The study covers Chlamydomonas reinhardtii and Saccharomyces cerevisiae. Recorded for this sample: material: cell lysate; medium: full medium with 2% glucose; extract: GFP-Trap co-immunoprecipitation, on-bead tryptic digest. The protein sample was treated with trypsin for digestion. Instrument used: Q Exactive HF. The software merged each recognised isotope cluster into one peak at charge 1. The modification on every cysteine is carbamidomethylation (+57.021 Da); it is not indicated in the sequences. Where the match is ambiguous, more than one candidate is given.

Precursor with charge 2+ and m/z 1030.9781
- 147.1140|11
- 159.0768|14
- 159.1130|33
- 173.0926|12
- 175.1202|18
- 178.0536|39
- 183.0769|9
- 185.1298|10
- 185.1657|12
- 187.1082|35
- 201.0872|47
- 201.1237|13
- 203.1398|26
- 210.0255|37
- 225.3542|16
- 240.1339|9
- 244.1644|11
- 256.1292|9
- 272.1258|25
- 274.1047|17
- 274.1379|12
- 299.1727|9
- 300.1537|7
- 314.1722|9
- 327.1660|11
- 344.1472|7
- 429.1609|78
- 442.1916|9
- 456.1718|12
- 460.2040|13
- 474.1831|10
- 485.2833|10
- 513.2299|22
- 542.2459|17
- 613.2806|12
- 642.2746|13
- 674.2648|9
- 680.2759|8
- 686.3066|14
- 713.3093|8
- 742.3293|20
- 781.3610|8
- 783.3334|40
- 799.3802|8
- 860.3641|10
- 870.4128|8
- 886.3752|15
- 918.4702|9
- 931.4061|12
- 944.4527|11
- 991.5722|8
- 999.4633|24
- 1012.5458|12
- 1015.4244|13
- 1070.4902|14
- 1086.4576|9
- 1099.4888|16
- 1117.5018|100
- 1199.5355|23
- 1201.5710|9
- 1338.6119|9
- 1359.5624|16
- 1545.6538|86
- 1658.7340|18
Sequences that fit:
- SVSADAEAEKEPTDDIAEAL (prob. 90%)
Modifications: none; Formula: C85H137N21O38; Calculated mass: 2059.9433 Da; Protein match: Eukaryotic translation initiation factor 2 subunit beta (SUI3, P09064); Residues: 57-76; Measured neutral mass: 2059.942 Da
Peak labels: {"a(2)": 159.1130, "y(2)-18": 185.1298, "b(2)": 187.1082, "y(2)": 203.1398, "b(3)-18": 256.1292, "int(AEA)": 272.1258, "int(SAD)": 274.1047, "b(3)": 274.1379, "int(DIA)": 300.1537, "y(3)-18": 314.1722, "b(4)-18": 327.1660, "int(DDI)": 344.1472, "int(PTDD)": 429.1609, "b(5)-18": 442.1916, "b(5)": 460.2040, "b(6)-18": 513.2299, "int(PTDDI)": 542.2459, "int(PTDDIA)": 613.2806, "b(7)-18": 642.2746, "b(8)-18": 713.3093, "b(9)": 860.3641, "y(9)": 944.4527, "b(11)-18": 1099.4888, "b(11)": 1117.5018, "b(15)": 1545.6538, "b(16)": 1658.7340}